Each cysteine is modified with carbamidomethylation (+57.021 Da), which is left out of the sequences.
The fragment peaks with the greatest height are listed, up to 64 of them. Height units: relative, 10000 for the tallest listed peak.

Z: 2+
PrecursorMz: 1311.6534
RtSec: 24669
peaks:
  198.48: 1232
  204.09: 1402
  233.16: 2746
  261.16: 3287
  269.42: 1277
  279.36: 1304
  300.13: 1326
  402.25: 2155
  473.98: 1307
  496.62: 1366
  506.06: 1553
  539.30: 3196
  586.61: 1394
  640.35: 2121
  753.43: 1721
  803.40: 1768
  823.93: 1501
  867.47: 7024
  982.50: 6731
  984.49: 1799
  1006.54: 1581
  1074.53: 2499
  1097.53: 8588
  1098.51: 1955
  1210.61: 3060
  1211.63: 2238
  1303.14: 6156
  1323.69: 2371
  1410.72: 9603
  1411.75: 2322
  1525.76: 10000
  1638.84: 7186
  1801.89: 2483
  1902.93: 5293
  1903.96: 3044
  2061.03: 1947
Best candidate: FLVDSSATYLDSLIDDNLTHQVR (near certain, 99%)
Molecular formula: C115H180N30O40
Mass error: -1.9 ppm
Explained intensity: 77%
Bond coverage: 16 of 22
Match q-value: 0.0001
Protein match: G protein-coupled receptor kinase (TRIADDRAFT_28308, B3S3B4)
Position in protein: 109-131
Stretches of unproven order: F1-L2, V3-D4, S6-A7, L10-D11, Q21-R23
Ion assignments: 402.25 y3, 539.30 y4, 640.35 y5, 753.43 y6, 867.47 y7, 982.50 y8, 1097.53 y9, 1210.61 y10, 1323.69 y11, 1410.72 y12, 1638.84 y14, 1801.89 y15, 1902.93 y16, 2061.03 y18, 1074.53 y19²⁺, 261.16 b2, 1525.76 b14, 803.40 b8-H2O, 233.16 a2, 1303.14 prec-NH3²⁺

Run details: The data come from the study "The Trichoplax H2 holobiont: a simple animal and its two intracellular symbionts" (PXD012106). The analysed material came from Trichoplax sp. H2. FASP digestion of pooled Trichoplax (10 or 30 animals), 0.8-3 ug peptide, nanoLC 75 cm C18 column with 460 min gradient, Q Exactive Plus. Sample details: material: whole animals. enzyme=trypsin. Dissociation method: HCD.